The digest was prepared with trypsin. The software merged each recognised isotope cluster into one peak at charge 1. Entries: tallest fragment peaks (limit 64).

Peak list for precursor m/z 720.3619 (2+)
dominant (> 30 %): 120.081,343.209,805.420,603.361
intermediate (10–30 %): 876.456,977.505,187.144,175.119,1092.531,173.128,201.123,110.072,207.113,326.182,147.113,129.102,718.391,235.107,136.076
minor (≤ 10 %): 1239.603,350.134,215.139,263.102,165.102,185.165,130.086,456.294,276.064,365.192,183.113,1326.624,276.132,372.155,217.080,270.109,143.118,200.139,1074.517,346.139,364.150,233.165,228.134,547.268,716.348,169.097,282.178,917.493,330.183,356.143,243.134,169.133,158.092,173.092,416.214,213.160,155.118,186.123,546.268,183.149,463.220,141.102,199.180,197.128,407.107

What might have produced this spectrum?
LSFDTASDFIPAR - firm

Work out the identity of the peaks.
175.12 -> y1 +R | 343.21 -> y3 +PA | 456.29 -> y4 +I | 603.36 -> y5 +F | 718.39 -> y6 +D | 805.42 -> y7 +S | 876.46 -> y8 +A | 977.51 -> y9 +T | 1092.53 -> y10 +D | 1239.60 -> y11 +F | 1326.62 -> y12 +S | 201.12 -> b2 +LS | 463.22 -> b4 +FD | 158.09 -> y1-NH3 | 326.18 -> y3-NH3 | 1074.52 -> y10-H2O | 183.11 -> b2-H2O | 330.18 -> b3-H2O | 173.13 -> a2 | 141.10 -> PA-CO internal | 169.10 -> PA internal | 173.09 -> TA internal | 207.11 -> SF-CO internal | 217.08 -> DT internal | 235.11 -> SF internal | 263.10 -> FD internal | 346.14 -> FDT-H2O internal | 350.13 -> SFD internal | 364.15 -> FDT internal | 120.08 -> imm F